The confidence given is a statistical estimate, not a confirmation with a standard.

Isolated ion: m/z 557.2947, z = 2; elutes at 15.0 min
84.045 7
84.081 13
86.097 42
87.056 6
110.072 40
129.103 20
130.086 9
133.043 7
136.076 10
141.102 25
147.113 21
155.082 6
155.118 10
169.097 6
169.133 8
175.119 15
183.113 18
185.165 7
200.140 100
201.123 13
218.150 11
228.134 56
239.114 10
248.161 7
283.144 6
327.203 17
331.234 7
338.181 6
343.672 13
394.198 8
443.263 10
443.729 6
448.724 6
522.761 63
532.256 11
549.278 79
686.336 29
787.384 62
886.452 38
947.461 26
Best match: NLVTHPNYR
Match probability: 99%
Modifications: none; Chemical formula: C49H76N16O14; Precursor error: +1.9 ppm; Bond coverage: 6 of 8; Measured neutral mass: 1112.575 Da; Order not fixed by the main ion series: N1-L2, P6-N7
Fragment matches:
y1	175.119
y2	338.181
y4	549.278
y5	686.336
y5++	343.672
y6	787.384
y6++	394.198
y7	886.452
y7++	443.729
b2	228.134
b3	327.203
y4-NH3	532.256
a1	87.056
a2	200.140
int. VT-H2O	183.113
int. VT	201.123
int. TH	239.114
imm. L/I	86.097
imm. H	110.072
imm. Y	136.076

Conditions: Protease for the digest: trypsin. Fragmentation by HCD.